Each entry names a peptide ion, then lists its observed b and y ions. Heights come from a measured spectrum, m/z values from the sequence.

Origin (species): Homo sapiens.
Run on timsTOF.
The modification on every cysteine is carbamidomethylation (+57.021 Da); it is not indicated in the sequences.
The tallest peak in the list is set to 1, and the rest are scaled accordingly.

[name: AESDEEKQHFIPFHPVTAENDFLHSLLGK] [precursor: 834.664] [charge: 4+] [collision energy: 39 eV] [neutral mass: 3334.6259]
#Product m/z | Rel. Int. | assignment
317.2183 | 0.548 | y3
430.3024 | 0.278 | y4
515.2900 | 0.241 | y9++
517.3344 | 0.291 | y5
527.7255 | 0.863 | b9++
532.1885 | 0.241 | b5
572.3115 | 0.349 | y10++
601.2596 | 1.000 | b10++
654.3933 | 0.880 | y6
657.8017 | 0.224 | b11++
661.2311 | 0.266 | b6
706.3281 | 0.378 | b12++
767.4774 | 0.216 | y7
820.9358 | 0.336 | y15++
848.3917 | 0.295 | b14++
889.4652 | 0.369 | y16++
914.5458 | 0.220 | y8
917.3847 | 0.257 | b8
946.4523 | 0.303 | b16++
962.9995 | 0.593 | y17++
996.9761 | 0.282 | b17++
1011.5258 | 0.361 | y18++
1029.5728 | 0.282 | y9
1032.4948 | 0.344 | b18++
1054.4436 | 0.170 | b9
1068.0679 | 0.535 | y19++
1097.0160 | 0.320 | b19++
1141.6021 | 0.291 | y20++
1143.6157 | 0.228 | y10
1154.0375 | 0.374 | b20++
1201.5120 | 0.191 | b10
1210.1315 | 0.398 | y21++
1211.5509 | 0.390 | b21++
1272.6583 | 0.149 | y11
1285.0851 | 0.382 | b22++
1314.5961 | 0.141 | b11
1341.6272 | 0.295 | b23++
1444.7430 | 0.208 | y13

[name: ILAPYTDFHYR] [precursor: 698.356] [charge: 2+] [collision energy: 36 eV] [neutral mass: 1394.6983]
#Product m/z | Rel. Int. | assignment
227.1754 | 1.000 | b2
622.3096 | 0.677 | y4
737.3365 | 0.645 | y5
838.3842 | 0.863 | y6
1001.4476 | 0.500 | y7
1098.5004 | 0.403 | y8
1169.5375 | 0.274 | y9

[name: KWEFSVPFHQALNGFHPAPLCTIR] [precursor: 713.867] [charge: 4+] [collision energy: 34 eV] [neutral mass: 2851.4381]
#Product m/z | Rel. Int. | assignment
315.1815 | 0.283 | b2
380.2127 | 0.419 | y6++
444.2242 | 0.371 | b3
464.2577 | 0.976 | y8++
532.7871 | 1.000 | y9++
579.7902 | 0.717 | b9++
606.3214 | 0.327 | y10++
634.8320 | 0.532 | y11++
643.8195 | 0.346 | b10++
662.3654 | 0.141 | y5
678.3246 | 0.415 | b5
679.3380 | 0.200 | b11++
691.8535 | 0.473 | y12++
735.8801 | 0.581 | b12++
748.3956 | 0.419 | y13++
759.4182 | 0.761 | y6
777.3930 | 0.312 | b6
783.9141 | 0.458 | y14++
792.9016 | 0.581 | b13++
821.4122 | 0.419 | b14++
830.4553 | 0.322 | y7
847.9434 | 0.439 | y15++
874.4457 | 0.141 | b7
894.9465 | 0.385 | b15++
916.4728 | 0.224 | y16++
927.5081 | 0.429 | y8
963.4759 | 0.375 | b16++
990.0071 | 0.434 | y17++
1021.5142 | 0.273 | b8
1038.5334 | 0.419 | y18++
1064.5670 | 0.780 | y9
1158.5731 | 0.146 | b9
1268.6569 | 0.141 | y11
1357.6688 | 0.522 | b11
1382.6997 | 0.302 | y12

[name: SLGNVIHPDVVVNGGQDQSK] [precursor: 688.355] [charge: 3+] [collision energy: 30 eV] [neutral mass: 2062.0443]
#Product m/z | Rel. Int. | assignment
372.1878 | 0.400 | b4
417.1910 | 0.216 | y8++
466.7253 | 0.421 | y9++
471.2562 | 0.689 | b5
477.2303 | 0.337 | y4
516.7773 | 0.132 | b10++
566.3115 | 0.453 | b11++
615.8457 | 0.700 | b12++
662.3104 | 0.263 | y6
671.8335 | 0.395 | y13++
719.3318 | 0.895 | y7
721.3992 | 0.295 | b7
740.3630 | 0.395 | y14++
796.9050 | 0.658 | y15++
833.3748 | 0.232 | y8
903.4607 | 0.521 | y17++
931.9714 | 1.000 | y18++
932.4432 | 0.342 | y9
933.4789 | 0.295 | b9
1032.5472 | 0.342 | b10
1131.6157 | 0.353 | b11
1230.6841 | 0.326 | b12

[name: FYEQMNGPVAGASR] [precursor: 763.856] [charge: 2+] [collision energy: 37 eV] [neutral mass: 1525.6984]
#Product m/z | Rel. Int. | assignment
390.2096 | 0.683 | y4
461.2467 | 0.610 | y5
657.3679 | 0.537 | y7
699.2807 | 0.455 | b5
714.3893 | 0.504 | y8
828.4323 | 0.333 | y9
1216.5739 | 1.000 | y12
1352.5940 | 0.870 | b13

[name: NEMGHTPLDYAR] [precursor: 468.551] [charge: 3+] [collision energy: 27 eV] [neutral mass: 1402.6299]
#Product m/z | Rel. Int. | assignment
244.0928 | 0.258 | b2
246.1561 | 0.278 | y2
319.1689 | 0.299 | y5++
367.6952 | 0.587 | y6++
375.1333 | 0.160 | b3
409.2194 | 0.528 | y3
486.7485 | 0.222 | y8++
515.2593 | 0.345 | y9++
524.2463 | 1.000 | y4
569.2137 | 0.126 | b5
580.7795 | 0.827 | y10++
615.2664 | 0.320 | b11++
637.3304 | 0.144 | y5
645.3008 | 0.232 | y11++
670.2614 | 0.198 | b6
734.3832 | 0.314 | y6
767.3141 | 0.142 | b7
835.4308 | 0.178 | y7
972.4897 | 0.057 | y8
1029.5112 | 0.111 | y9

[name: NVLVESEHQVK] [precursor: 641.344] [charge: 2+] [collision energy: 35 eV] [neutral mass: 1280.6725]
#Product m/z | Rel. Int. | assignment
214.1186 | 0.335 | b2
327.2027 | 0.330 | b3
426.2711 | 0.562 | b4
511.2987 | 0.241 | y4
642.3457 | 0.734 | b6
727.3734 | 0.675 | y6
856.4159 | 1.000 | y7
908.4472 | 0.227 | b8
955.4843 | 0.906 | y8
1068.5684 | 0.754 | y9
1135.5742 | 0.266 | b10

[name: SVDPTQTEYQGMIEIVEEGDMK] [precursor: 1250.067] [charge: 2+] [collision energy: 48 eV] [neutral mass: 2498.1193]
#Product m/z | Rel. Int. | assignment
628.2937 | 0.483 | b6
729.3414 | 0.527 | b7
807.3553 | 0.989 | y7
1049.4819 | 0.681 | y9
1206.5273 | 1.000 | b11
1478.6865 | 0.505 | y13

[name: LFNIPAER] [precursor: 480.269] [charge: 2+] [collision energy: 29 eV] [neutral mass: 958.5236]
#Product m/z | Rel. Int. | assignment
261.1598 | 0.883 | b2
375.1987 | 0.472 | y3
375.2027 | 0.448 | b3
472.2514 | 1.000 | y4
488.2867 | 0.421 | b4
585.3355 | 0.439 | y5
585.3395 | 0.822 | b5
699.3784 | 0.851 | y6
846.4468 | 0.523 | y7

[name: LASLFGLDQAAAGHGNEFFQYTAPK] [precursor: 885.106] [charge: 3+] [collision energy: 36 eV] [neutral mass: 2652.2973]
#Product m/z | Rel. Int. | assignment
272.1605 | 0.347 | b3
315.2027 | 0.253 | y3
385.2445 | 0.469 | b4
416.2504 | 0.166 | y4
532.3130 | 0.303 | b5
589.3344 | 0.318 | b6
676.8515 | 0.318 | b14++
702.4185 | 0.162 | b7
705.3622 | 0.249 | b15++
707.3723 | 0.281 | y6
748.3519 | 0.361 | y13++
783.8704 | 0.184 | y14++
817.4454 | 0.152 | b8
819.3890 | 0.181 | y15++
854.4407 | 0.469 | y7
854.9075 | 0.401 | y16++
918.9368 | 0.235 | y17++
945.5040 | 0.260 | b9
976.4503 | 0.383 | y18++
1001.5091 | 0.227 | y8
1016.5411 | 0.220 | b10
1032.9923 | 0.162 | y19++
1061.5031 | 1.000 | y20++
1087.5782 | 0.220 | b11
1130.5516 | 0.188 | y9
1135.0372 | 0.560 | y21++
1191.5793 | 0.271 | y22++
1235.0953 | 0.256 | y23++
1244.5946 | 0.199 | y10
1270.6139 | 0.123 | y24++
1301.6161 | 0.152 | y11
1566.7335 | 0.112 | y14

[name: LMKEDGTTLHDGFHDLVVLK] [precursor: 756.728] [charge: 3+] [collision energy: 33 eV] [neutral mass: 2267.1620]
#Product m/z | Rel. Int. | assignment
245.1318 | 0.724 | b2
514.3004 | 0.634 | y9++
571.4178 | 0.761 | y5
617.2963 | 0.672 | b5
621.2952 | 0.873 | b11++
640.3433 | 1.000 | y11++
723.3401 | 0.470 | b13++
883.9572 | 0.582 | y16++
948.4785 | 0.985 | y17++
970.5720 | 0.515 | y8
989.4972 | 0.604 | b9
1004.9935 | 0.246 | b18++
1012.5260 | 0.507 | y18++
1027.5935 | 0.530 | y9
1078.0463 | 0.746 | y19++
1142.6205 | 0.373 | y10

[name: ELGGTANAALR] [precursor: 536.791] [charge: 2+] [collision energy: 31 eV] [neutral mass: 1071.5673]
#Product m/z | Rel. Int. | assignment
243.1339 | 0.369 | b2
288.2030 | 0.158 | y2
359.2401 | 0.136 | y3
430.2773 | 0.495 | y4
458.2245 | 0.308 | b5
544.3202 | 0.412 | y5
615.3573 | 1.000 | y6
716.4050 | 0.143 | y7
773.4265 | 0.179 | y8
830.4479 | 0.856 | y9
943.5320 | 0.290 | y10